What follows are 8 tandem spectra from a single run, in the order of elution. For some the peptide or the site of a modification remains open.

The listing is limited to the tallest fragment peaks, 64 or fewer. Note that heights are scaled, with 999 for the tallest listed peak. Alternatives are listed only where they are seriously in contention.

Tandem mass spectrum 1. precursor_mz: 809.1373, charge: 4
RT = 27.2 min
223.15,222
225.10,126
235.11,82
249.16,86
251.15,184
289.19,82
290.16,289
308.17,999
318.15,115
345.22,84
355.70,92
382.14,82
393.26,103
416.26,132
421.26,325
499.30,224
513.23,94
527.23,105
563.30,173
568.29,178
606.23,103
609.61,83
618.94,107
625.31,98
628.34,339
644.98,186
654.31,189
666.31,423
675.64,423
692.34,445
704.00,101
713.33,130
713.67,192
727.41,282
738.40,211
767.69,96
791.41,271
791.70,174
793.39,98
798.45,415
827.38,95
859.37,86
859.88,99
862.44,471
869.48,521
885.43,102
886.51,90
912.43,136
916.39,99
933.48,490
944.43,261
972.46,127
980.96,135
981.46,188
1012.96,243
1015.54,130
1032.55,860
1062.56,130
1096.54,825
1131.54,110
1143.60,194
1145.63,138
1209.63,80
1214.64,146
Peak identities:
345.22	y3
416.26	y4
563.30	y5
692.34	y6
791.41	y7
862.44	y8
933.48	y9
1096.54	y10
1209.63	y11
1131.54	y21++
308.17	b3
421.26	b4
885.43	b8
972.46	b9
944.43	b18++
1012.96	b19++
675.64	b19+++
713.33	b20+++
767.69	b21+++
499.30	y5-CH4SO
628.34	y6-CH4SO
727.41	y7-CH4SO
798.45	y8-CH4SO
869.48	y9-CH4SO
1032.55	y10-CH4SO
1145.63	y11-CH4SO
290.16	b3-H2O
393.26	a4
223.15	internal HI-CO
225.10	internal HS
235.11	internal YA
251.15	internal HI
382.14	internal HED
713.67	b20+++ iso1
Proposed peptide: AVHIMGLM(diox)SPGGVHSHEDHIYAAVEM(ox)AAVR, 55%; AVHIM(diox)GLMSPGGVHSHEDHIYAAVEM(ox)AAVR, 35%
Same sequence; the site is what is uncertain.
Observed mass: 3232.520 Da

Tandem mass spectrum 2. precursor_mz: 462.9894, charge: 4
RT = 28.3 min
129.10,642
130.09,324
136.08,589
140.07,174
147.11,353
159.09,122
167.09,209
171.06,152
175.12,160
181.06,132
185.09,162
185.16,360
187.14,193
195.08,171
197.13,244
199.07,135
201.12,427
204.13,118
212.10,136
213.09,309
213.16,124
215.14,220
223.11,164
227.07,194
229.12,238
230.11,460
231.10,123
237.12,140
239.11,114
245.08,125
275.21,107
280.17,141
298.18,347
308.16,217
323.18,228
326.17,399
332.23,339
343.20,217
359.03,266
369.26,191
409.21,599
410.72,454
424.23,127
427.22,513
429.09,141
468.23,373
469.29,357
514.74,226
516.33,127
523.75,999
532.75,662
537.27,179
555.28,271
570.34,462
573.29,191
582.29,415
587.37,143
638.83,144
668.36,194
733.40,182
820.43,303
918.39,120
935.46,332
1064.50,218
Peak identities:
147.11	y1
332.23	y2
469.29	y3
570.34	y4
733.40	y5
820.43	y6
410.72	y6++
935.46	y7
468.23	y7++
1064.50	y8
532.75	y8++
582.29	y9++
638.83	y10++
231.10	b2
573.29	b5
129.10	y1-H2O
130.09	y1-NH3
523.75	y8-H2O++
213.09	b2-H2O
326.17	b3-H2O
427.22	b4-H2O
555.28	b5-H2O
668.36	b6-H2O
185.16	internal LV-CO
187.14	internal TI-CO
197.13	internal TI-H2O
201.12	internal VE-CO
212.10	internal TQ-H2O
213.16	internal LV
215.14	internal TI
227.07	internal ED-H2O
229.12	internal VE
230.11	internal TQ
239.11	internal TH
245.08	internal ED
323.18	internal HK(cam)
343.20	internal ITQ
424.23	internal THK(cam)
136.08	imm. Y
Proposed peptide: ETITQLVEDSYTHK(cam)K, 45%; ETITQLVEDSYTH(cam)KK, 30%; anything else, 25%
Same sequence; the site is what is uncertain.
Observed mass: 1847.928 Da

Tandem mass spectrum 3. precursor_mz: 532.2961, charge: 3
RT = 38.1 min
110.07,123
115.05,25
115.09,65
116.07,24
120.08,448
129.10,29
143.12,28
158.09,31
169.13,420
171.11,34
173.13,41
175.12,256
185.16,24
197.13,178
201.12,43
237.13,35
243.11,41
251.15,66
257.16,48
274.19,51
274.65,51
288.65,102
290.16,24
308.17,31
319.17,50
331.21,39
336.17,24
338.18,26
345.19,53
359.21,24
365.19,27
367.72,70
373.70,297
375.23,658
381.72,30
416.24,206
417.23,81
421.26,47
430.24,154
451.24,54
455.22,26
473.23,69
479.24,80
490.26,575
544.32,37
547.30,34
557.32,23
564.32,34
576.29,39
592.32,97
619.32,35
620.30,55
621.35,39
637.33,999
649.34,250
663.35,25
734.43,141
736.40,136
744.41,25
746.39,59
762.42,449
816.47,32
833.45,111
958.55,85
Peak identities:
175.12	y1
274.19	y2
375.23	y3
490.26	y4
637.33	y5
319.17	y5++
736.40	y6
833.45	y7
417.23	y7++
115.05	b2
243.11	b3
479.24	b5
592.32	b6
649.34	b7
762.42	b8
381.72	b8++
430.24	b9++
958.55	b10
158.09	y1-NH3
257.16	y2-NH3
473.23	y4-NH3
619.32	y5-H2O
620.30	y5-NH3
744.41	b8-H2O
451.24	a5
564.32	a6
621.35	a7
734.43	a8
143.12	internal LG-CO
169.13	internal PV-CO
171.11	internal LG
173.13	internal TV-CO
197.13	internal PV
201.12	internal TV
237.13	internal VH
251.15	internal HL
308.17	internal HLG
421.26	internal HLGL
110.07	imm. H
120.08	imm. F
Proposed peptide: GGQVHLGLPVFN(deam)TVR, 99%
Observed mass: 1593.866 Da

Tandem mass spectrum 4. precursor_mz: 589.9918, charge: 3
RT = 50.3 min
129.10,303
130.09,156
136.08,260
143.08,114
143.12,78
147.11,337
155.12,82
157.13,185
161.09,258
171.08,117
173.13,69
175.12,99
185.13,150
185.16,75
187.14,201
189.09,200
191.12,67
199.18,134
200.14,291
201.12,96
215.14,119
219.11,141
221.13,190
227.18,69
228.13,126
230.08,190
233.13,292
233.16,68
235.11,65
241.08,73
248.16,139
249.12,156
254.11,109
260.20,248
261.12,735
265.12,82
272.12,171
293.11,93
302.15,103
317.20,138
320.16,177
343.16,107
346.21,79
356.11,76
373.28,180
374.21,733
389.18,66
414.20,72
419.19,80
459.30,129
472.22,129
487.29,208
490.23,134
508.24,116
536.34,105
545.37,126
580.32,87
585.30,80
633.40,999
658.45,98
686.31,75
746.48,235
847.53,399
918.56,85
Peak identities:
147.11	y1
260.20	y2
373.28	y3
187.14	y3++
536.34	y4
633.40	y5
317.20	y5++
746.48	y6
847.53	y7
918.56	y8
189.09	b2
508.24	b5
129.10	y1-H2O
130.09	y1-NH3
171.08	b2-H2O
272.12	b3-H2O
419.19	b4-H2O
490.23	b5-H2O
161.09	a2
302.15	internal TFA-H2O
320.16	internal TFA
343.16	internal LN(deam)N
374.21	internal LPY
414.20	internal ALN(deam)N
487.29	internal LPYI
136.08	imm. Y
Proposed peptide: TSTFALN(deam)NATLPYIIK, 50%; TSTFALNN(deam)ATLPYIIK, 25%; TSTFALNNATLPYIIK picked at isotope +1, 25%
Observed mass: 1766.954 Da

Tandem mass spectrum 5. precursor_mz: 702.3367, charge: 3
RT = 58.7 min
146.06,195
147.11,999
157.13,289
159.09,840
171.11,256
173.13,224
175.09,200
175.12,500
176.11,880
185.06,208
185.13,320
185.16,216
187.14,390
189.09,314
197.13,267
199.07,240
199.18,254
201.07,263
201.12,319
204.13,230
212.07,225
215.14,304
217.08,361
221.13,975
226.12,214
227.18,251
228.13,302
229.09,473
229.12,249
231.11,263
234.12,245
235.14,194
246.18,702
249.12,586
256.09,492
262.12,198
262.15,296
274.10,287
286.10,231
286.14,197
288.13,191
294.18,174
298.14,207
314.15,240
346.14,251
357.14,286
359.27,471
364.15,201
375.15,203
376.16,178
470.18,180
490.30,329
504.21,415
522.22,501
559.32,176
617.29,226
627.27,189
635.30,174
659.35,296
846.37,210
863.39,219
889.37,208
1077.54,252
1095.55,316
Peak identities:
147.11	y1
246.18	y2
359.27	y3
1095.55	y9
249.12	b2
364.15	b3
522.22	b5
635.30	b6
863.39	b8
559.32	y4-H2O
1077.54	y9-H2O
231.11	b2-H2O
346.14	b3-H2O
504.21	b5-H2O
617.29	b6-H2O
846.37	b8-NH3
221.13	a2
256.09	internal DSA-H2O
274.10	internal DSA
375.15	internal TDSA
376.16	internal NNF
159.09	imm. W
Proposed peptide: FTDSAINNFGSSWTW(diox)LVK, 45%; FTDSAINNFGSSW(diox)TWLVK, 40%; anything else, 15%
Same sequence; the site is what is uncertain.
Observed mass: 2103.988 Da

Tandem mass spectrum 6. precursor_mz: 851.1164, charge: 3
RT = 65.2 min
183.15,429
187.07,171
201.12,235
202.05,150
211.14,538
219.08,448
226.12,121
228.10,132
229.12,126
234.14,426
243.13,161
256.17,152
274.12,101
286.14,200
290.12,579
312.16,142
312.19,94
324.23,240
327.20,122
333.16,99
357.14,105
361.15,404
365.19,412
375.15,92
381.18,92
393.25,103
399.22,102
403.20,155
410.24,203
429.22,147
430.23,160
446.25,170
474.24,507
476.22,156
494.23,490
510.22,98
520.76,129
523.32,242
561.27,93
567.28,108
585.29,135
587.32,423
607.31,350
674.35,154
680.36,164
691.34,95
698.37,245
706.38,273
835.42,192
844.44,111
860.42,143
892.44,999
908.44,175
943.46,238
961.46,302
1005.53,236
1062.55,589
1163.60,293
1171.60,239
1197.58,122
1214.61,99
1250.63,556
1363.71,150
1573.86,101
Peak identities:
1171.60	b12
201.12	y2-NH3
Proposed peptide: ILVVC(cam)GNGLGTSLMMEMAVKEVAK picked at isotope +1, 50%; anything else, 50%
Observed mass: 2550.327 Da (M+1 peak)

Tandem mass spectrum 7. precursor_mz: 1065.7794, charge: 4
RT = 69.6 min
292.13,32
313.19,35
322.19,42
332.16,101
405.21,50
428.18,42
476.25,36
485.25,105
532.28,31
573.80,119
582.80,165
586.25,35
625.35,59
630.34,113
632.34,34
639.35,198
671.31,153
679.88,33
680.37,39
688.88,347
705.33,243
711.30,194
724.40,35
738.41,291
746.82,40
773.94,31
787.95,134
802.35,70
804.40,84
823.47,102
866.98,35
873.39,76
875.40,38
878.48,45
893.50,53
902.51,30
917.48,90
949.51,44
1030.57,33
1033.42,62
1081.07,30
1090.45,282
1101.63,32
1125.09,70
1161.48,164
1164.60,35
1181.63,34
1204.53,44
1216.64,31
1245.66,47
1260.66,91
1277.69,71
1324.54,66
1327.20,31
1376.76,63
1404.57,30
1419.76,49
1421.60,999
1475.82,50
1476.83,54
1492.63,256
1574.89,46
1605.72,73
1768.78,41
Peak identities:
322.19	y2
485.25	y3
671.31	y5
802.35	y6
873.39	y7
1033.42	y8
1090.45	y9
1161.48	y10
1324.54	y11
1421.60	y12
711.30	y12++
1492.63	y13
746.82	y13++
1605.72	y14
1768.78	y15
878.48	b8
949.51	b9
532.28	b10++
1164.60	b11
582.80	b11++
1277.69	b12
639.35	b12++
1376.76	b13
688.88	b13++
1475.82	b14
738.41	b14++
1574.89	b15
787.95	b15++
823.47	b16++
866.98	b17++
902.51	b18++
1125.09	b23++
1181.63	b24++
1245.66	b25++
1327.20	b26++
1404.57	y12-NH3
573.80	b11-H2O++
1260.66	b12-NH3
630.34	b12-H2O++
679.88	b13-H2O++
680.37	b13-NH3++
893.50	b18-H2O++
1081.07	b22-NH3++
292.13	internal QY
313.19	internal ALQ
332.16	internal APY
405.21	internal LQY
476.25	internal ALQY
1476.83	b14 iso1
Proposed peptide: KLEEHGALANTIVVVASASESAALQYLAPYAGC(cam)AMGEYFR picked at isotope +2, 98%
Observed mass: 4259.088 Da (M+2 peak)

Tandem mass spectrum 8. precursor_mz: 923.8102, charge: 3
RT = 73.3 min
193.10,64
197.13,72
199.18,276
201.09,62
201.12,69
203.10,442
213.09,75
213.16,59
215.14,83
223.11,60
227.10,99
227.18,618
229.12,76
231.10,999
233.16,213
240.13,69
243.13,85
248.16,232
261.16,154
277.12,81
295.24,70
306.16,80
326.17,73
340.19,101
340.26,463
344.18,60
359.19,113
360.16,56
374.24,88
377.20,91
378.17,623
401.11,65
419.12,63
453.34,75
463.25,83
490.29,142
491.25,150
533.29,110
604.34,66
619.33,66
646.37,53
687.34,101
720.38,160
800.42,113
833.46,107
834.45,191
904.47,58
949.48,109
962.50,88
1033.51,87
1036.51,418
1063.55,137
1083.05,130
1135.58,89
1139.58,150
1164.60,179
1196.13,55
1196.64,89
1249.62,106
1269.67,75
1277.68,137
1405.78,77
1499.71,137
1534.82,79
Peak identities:
248.16	y2
377.20	y3
490.29	y4
619.33	y5
720.38	y6
833.46	y7
962.50	y8
1063.55	y9
1164.60	y10
1277.68	y11
1405.78	y12
1534.82	y13
904.47	y15++
1033.51	y17++
1083.05	y18++
1139.58	y19++
1196.13	y20++
1269.67	y21++
231.10	b2
378.17	b3
491.25	b4
604.34	b5
359.19	y3-H2O
213.09	b2-H2O
360.16	b3-H2O
203.10	a2
463.25	a4
197.13	internal LT-H2O
199.18	internal IL-CO
201.12	internal VE-CO
213.16	internal LV
215.14	internal LT
227.18	internal IL
229.12	internal VE
233.16	internal FI-CO
243.13	internal IE
261.16	internal FI
277.12	internal EF
326.17	internal TEL-H2O
344.18	internal TEL
374.24	internal FIL
401.11	internal EEC(cam)-H2O
419.12	internal EEC(cam)
1196.64	y20++ iso1
Proposed peptide: TEFILVEEC(cam)IEKLTTELTELETK picked at isotope +1, 99%
Observed mass: 2768.409 Da (M+1 peak)

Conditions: This one is from Aliivibrio salmonicida LFI1238. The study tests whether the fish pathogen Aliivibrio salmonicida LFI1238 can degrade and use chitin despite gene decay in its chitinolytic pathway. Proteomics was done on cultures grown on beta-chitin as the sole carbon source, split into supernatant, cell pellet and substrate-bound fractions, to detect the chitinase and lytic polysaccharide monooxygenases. Cultures in minimal medium with 1% beta-chitin harvested at mid-exponential phase; supernatant, pellet and chitin-bound fractions; BugBuster lysis, TCA precipitation, short SDS-gel cleanup, in-gel trypsin digestion, C18 ZipTip; label-free LC-MS/MS on Q Exactive. Sample conditions: strain: LFI1238; medium: minimal medium with 1% beta-chitin as sole carbon source; time: mid-exponential phase. Protein digestion was performed with trypsin. The mass spectrometer used was Q Exactive, with HCD as the fragmentation method.